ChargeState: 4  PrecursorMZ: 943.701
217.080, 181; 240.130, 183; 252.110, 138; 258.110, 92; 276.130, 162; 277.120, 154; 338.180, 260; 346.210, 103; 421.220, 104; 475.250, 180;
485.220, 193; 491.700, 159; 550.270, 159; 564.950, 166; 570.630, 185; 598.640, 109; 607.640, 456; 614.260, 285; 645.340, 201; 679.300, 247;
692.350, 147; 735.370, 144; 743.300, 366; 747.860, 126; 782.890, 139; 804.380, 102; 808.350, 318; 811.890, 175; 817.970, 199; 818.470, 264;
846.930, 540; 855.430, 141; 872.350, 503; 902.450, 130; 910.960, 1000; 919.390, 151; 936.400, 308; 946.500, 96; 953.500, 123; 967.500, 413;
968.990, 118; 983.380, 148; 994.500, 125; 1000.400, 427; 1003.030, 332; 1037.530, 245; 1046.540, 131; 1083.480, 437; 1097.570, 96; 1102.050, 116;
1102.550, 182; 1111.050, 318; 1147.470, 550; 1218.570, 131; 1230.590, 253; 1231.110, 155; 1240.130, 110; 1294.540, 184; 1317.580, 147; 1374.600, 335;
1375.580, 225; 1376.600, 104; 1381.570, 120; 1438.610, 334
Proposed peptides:
1. VVFEKPFGHDHLSAQQLASELGSFFQEEEM(ox)YR | confident, 99%
Modified residues: oxidation on M30 | Molecular formula: C170H247N43O53S | Calculated monoisotopic mass: 3770.7675 Da | Bond coverage: 19 of 31 | Protein: GDH/6PGL endoplasmic bifunctional protein (H6pd, A6IUC4) | Residues: 175-206 | Neutral mass: 3770.775 Da | Residues the ladder does not order: V1-F3, K5-A14, Y31-R32
Assigned peaks:
internal SE 217.080
internal QE 258.110
internal FE 277.120
y2 338.180
b3 346.210
y3-CH4SO 421.220
b4 475.250
y3 485.220
y7-H2O^2 491.700
b15^3 564.950
b16^3 607.640
y4 614.260
b17^3 645.340
y5-CH4SO 679.300
y5 743.300
b14^2 782.890
y6-CH4SO 808.350
b15^2 846.930
y6 872.350
b16-NH3^2 902.450
b16^2 910.960
y7-CH4SO 936.400
b17^2 967.500
y7-NH3 983.380
b18-NH3^2 994.500
y7 1000.400
b18^2 1003.030
b19-H2O^2 1037.530
b19^2 1046.540
y8-CH4SO 1083.480
b20-H2O^2 1102.050
b20-NH3^2 1102.550
b20^2 1111.050
y8 1147.470
b23-NH3^2 1231.110
y9 1294.540
y10-CH4SO 1317.580
y11-CH4SO 1374.600
y10 1381.570
y11 1438.610

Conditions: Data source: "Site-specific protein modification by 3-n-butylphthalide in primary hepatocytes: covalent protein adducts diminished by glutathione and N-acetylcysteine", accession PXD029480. The sample comes from Rattus norvegicus. Digest: trypsin. The spectra were recorded on Q Exactive HF-X.